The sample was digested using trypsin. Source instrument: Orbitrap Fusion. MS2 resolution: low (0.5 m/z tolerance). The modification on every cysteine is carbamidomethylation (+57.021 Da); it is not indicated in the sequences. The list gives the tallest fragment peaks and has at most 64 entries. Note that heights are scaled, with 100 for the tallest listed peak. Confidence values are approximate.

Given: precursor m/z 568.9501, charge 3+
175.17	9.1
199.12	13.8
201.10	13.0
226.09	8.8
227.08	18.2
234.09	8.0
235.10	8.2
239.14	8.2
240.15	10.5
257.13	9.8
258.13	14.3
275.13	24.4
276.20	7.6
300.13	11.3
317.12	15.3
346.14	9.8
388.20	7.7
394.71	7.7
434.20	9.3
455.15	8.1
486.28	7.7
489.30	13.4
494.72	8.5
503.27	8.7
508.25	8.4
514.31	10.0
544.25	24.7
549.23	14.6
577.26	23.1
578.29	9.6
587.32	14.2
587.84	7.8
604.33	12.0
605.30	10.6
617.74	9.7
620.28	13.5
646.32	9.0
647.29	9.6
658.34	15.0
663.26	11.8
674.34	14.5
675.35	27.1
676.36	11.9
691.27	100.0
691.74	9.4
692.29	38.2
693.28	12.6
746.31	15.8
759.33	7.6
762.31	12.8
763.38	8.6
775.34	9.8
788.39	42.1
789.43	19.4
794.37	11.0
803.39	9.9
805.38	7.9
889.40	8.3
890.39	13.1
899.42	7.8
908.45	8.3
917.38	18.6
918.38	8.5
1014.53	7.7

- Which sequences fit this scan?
  1. CRPYNPELADTIQK, almost certain, 99%

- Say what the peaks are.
  275.13: y2
388.20: y3
489.30: y4
604.33: y5
675.35: y6
788.39: y7
1014.53: y9
508.25: y9^2
646.32: y11^2
317.12: b2
577.26: b4
691.27: b5
346.14: b5^2
917.38: b7
257.13: y2-H2O
258.13: y2-NH3
587.32: y5-NH3
658.34: y6-NH3
300.13: b2-NH3
549.23: a4
663.26: a5
578.29: b4 13C
676.36: y6 13C
789.43: y7 13C
918.38: b7 13C